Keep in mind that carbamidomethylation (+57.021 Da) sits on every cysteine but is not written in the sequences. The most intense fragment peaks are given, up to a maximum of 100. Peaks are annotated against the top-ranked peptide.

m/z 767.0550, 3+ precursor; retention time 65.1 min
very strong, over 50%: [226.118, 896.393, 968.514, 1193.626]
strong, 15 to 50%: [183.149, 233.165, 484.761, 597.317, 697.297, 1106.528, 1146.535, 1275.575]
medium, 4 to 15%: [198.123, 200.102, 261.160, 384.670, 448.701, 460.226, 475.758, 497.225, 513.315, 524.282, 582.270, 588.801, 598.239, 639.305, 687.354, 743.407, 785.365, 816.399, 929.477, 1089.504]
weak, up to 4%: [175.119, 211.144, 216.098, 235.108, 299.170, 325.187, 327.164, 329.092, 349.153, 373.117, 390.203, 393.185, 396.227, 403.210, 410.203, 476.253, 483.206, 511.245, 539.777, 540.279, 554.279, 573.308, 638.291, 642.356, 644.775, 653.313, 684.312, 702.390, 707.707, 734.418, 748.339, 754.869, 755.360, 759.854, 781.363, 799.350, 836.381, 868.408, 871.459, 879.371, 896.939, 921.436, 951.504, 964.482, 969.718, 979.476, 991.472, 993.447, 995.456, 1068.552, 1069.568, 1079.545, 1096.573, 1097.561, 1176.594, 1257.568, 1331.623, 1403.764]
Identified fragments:
175.119,y1 +R
513.315,y4 +PQL
642.356,y5 +E
743.407,y6 +T
871.459,y7 +Q
968.514,y8 +P
484.761,y8++
1096.573,y9 +Q
1193.626,y10 +P
597.317,y10++
1403.764,y12 +PI
702.390,y12++
373.117,b3 +DPC
697.297,b6 +PQV
896.393,b8 +AQ
993.447,b9 +P
1106.528,b10 +I
475.758,y8-H2O++
476.253,y8-NH3++
1079.545,y9-NH3
540.279,y9-NH3++
1176.594,y10-NH3
588.801,y10-NH3++
879.371,b8-NH3
1089.504,b10-NH3
183.149,int(PI-CO)
198.123,int(PQ-CO)
200.102,int(AQ)
211.144,int(PI)
226.118,int(PQ)
299.170,int(QVA)
325.187,int(PQV)
327.164,int(PQT)
396.227,int(PQVA)
524.282,int(PQVAQ)
582.270,int(PCPQV)
Proposed peptides:
1) DPCPQVAQPIPQPQTEPQLR	95%
Molecular formula: C99H159N29O32S | Calculated monoisotopic mass: 2298.1427 Da | Precursor error: +0.2 ppm | Explained intensity: 73% | Source protein: Autism susceptibility gene 2 protein (AUTS2, Q8WXX7) | Residues: 297-316 | Protein's organism: Homo sapiens | Measured neutral mass: 2298.143 Da

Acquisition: The sample analysed here came from Homo sapiens. Sample details: strain: U2OS; extract: His10-SUMO-2 conjugate purification (denaturing). Digestion of the proteins employed trypsin. Fragment ions were generated by HCD.